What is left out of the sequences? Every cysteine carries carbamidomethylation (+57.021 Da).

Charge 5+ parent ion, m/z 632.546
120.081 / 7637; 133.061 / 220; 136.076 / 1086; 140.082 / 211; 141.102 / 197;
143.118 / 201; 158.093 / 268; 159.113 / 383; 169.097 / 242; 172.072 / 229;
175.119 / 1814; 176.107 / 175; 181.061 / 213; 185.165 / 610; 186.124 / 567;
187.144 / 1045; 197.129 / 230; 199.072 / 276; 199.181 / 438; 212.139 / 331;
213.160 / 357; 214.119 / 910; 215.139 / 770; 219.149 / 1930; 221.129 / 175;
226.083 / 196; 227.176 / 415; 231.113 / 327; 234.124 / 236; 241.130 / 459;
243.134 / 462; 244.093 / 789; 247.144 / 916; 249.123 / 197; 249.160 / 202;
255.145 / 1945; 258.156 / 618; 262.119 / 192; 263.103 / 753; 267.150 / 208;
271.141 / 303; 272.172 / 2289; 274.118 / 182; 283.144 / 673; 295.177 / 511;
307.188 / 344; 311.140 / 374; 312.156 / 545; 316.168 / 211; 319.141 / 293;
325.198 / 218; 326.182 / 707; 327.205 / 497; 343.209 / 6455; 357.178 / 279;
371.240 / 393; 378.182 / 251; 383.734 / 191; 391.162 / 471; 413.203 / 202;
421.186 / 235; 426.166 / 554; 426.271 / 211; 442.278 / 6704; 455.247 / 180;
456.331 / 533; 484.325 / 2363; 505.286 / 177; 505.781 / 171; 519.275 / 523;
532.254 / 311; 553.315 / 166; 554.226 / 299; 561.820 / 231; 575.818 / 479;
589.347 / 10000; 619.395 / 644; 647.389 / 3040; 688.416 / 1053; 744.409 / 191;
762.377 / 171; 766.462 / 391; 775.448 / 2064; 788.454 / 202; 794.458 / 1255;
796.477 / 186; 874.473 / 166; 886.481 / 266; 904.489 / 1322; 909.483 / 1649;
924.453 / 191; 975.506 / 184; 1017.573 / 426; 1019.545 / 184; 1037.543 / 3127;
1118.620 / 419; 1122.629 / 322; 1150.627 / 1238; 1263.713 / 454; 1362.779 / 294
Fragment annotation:
175.119: y1
272.172: y2
343.209: y3
442.278: y4
589.347: y5
295.177: y5++
688.416: y6
775.448: y7
904.489: y8
1017.573: y9
1118.620: y10
258.156: b2
371.240: b3
186.124: b3++
484.325: b4
647.389: b5
794.458: b6
909.483: b7
455.247: b7++
1037.543: b8
519.275: b8++
1150.627: b9
575.818: b9++
1263.713: b10
1362.779: b11
788.454: b13++
158.093: y1-NH3
255.145: y2-NH3
325.198: y3-H2O
326.182: y3-NH3
886.481: y8-H2O
241.130: b2-NH3
456.331: a4
619.395: a5
766.462: a6
1122.629: a9
141.102: internal AP-CO
169.097: internal AP
172.072: internal GN
185.165: internal LV-CO
187.144: internal TL-CO
197.129: internal TL-H2O
199.181: internal II-CO
213.160: internal LV
214.119: internal VN
215.139: internal TL
219.149: internal VF-CO
221.129: internal FT-CO
227.176: internal II
231.113: internal FT-H2O
234.124: internal NF-CO
243.134: internal LE
244.093: internal DQ
247.144: internal VF
249.123: internal FT
262.119: internal NF
263.103: internal FD
271.141: internal NVG
283.144: internal YF-CO
311.140: internal YF
319.141: internal GNF
327.205: internal LVN
357.178: internal DQI
391.162: internal FDQ
426.166: internal YFD
426.271: internal LVNV
554.226: internal YFDQ
120.081: immonium F
136.076: immonium Y
Sequences that fit:
* TRIIYFDQILVNVGNFFTLESVFVAPR - 0.99
PTMs: none
Calculated monoisotopic mass: 3157.6964 Da
Share of listed intensity explained: 92%
Protein: Cerebellin-4 (CBLN4, Q9NTU7)
Protein's organism: Homo sapiens

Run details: Taxonomy: Homo sapiens. Proteins were cut into peptides with trypsin. Spectra were acquired by HCD fragmentation.